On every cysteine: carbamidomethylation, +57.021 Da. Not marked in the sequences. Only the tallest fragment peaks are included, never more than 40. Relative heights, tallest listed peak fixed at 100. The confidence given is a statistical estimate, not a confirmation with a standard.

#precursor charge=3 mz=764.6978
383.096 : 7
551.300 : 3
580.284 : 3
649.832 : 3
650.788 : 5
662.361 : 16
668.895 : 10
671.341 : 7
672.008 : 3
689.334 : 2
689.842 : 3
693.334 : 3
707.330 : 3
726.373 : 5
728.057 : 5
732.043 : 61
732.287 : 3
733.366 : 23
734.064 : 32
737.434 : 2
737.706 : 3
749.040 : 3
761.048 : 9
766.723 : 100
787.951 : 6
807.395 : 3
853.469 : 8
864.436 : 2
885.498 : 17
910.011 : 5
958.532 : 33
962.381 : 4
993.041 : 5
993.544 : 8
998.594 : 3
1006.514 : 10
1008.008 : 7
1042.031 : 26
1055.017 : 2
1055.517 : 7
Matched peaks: 733.366 is y6, 689.334 is y12^2, 807.395 is y14^2 +VH, 1006.514 is y18^2, 671.341 is y18^3, 732.043 is prec-98^3, 689.842 is y12^2 M+1
Leading candidate: LS[+79.9663]PTSLVHPVM[+15.9949]STLPELSCK, tentative; LSPTSLVHPVM[+15.9949]ST[+79.9663]LPELSCK, doubtful
These differ only in where the modification sits.

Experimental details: This one is from Homo sapiens. Proteins were cut into peptides with trypsin. The measurements were made on autoflex.